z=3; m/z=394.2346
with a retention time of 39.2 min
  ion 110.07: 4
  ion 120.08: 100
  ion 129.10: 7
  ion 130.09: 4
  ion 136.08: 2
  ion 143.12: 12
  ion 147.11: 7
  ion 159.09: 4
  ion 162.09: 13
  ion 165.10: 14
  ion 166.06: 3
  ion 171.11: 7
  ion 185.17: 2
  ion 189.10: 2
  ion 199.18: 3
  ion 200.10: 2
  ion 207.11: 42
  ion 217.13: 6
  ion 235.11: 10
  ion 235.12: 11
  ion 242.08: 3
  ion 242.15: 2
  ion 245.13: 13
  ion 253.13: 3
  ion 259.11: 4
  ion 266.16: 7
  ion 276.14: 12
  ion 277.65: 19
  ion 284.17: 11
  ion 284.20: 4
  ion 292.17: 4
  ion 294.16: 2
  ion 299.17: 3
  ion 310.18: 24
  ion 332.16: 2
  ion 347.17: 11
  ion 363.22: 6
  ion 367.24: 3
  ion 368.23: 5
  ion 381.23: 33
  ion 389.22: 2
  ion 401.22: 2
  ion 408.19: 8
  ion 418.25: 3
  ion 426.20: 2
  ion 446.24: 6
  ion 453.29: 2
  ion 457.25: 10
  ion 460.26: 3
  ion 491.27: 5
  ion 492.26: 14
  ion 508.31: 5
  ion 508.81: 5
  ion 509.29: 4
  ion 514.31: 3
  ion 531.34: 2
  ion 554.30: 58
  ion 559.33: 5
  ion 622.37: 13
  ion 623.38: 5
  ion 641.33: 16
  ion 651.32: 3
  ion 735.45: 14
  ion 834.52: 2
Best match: FQAVLLQPHK
P(correct): 99%
Molecular formula: C56H89N15O13
Monoisotopic mass: 1179.6764 Da
Protein match: V-type proton ATPase subunit C 2 (ATP6V1C2, Q8NEY4)
Location: 361-370
Measured neutral mass: 1179.682 Da
Residues whose order the peaks leave open: F1-Q2
Ions assigned:
147.11,y1
284.17,y2
381.23,y3
509.29,y4
622.37,y5
735.45,y6
368.23,y6²⁺
834.52,y7
453.29,y8²⁺
276.14,b2
347.17,b3
446.24,b4
559.33,b5
129.10,y1-H2O
130.09,y1-NH3
266.16,y2-H2O
363.22,y3-H2O
491.27,y4-H2O
492.26,y4-NH3
259.11,b2-NH3
418.25,a4
143.12,internal AV-CO
171.11,internal AV
200.10,internal QA
235.12,internal PH
242.15,internal LQ
284.20,internal AVL
299.17,internal QAV
110.07,imm. H
120.08,imm. F

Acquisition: The sample was obtained from Homo sapiens. Acquired with HCD fragmentation.